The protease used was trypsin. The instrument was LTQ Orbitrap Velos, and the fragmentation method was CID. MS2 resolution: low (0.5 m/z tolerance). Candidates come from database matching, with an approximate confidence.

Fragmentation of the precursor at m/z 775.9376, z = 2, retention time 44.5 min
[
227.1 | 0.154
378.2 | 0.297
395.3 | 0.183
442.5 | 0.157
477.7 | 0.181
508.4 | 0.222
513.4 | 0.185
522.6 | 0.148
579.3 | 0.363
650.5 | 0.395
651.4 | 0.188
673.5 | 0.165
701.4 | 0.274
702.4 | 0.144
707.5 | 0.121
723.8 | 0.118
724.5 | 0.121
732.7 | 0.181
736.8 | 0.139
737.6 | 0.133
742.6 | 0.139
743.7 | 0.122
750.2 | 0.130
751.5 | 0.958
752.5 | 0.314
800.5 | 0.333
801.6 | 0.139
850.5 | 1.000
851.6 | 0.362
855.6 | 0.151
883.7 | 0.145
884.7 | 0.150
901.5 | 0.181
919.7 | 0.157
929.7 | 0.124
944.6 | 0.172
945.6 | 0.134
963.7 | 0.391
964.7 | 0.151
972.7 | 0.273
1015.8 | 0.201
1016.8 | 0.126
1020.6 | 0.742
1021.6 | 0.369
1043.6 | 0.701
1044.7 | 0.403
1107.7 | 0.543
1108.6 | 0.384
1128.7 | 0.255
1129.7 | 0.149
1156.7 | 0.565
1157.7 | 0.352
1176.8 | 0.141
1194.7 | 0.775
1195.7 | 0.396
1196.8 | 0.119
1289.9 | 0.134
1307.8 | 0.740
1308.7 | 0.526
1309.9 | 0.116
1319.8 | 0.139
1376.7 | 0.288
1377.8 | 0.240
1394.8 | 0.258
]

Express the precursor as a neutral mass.
It comes to 1549.861 Da, via (m/z − 1.00728) × 2.

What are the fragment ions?
227.1	b2-NH3
378.2	y3-NH3
395.3	y3
508.4	y4
513.4	b5-H2O
522.6	b11++
579.3	y5
650.5	y6
651.4	y6 isotope
673.5	a7
701.4	b7
702.4	b7 isotope
732.7	y14++
751.5	y7
752.5	y7 isotope
800.5	b8
801.6	b8 isotope
850.5	y8
851.6	y8 isotope
901.5	b9
944.6	a10
963.7	y9
964.7	y9 isotope
972.7	b10
1020.6	y10
1021.6	y10 isotope
1043.6	b11
1044.7	b11 isotope
1107.7	y11
1108.6	y11 isotope
1128.7	a12
1156.7	b12
1157.7	b12 isotope
1194.7	y12
1195.7	y12 isotope
1307.8	y13
1308.7	y13 isotope
1319.8	b13
1376.7	b14
1377.8	b14 isotope

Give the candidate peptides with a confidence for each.
SRLSSGLVTAALYGR
Confidence: very strong, 99%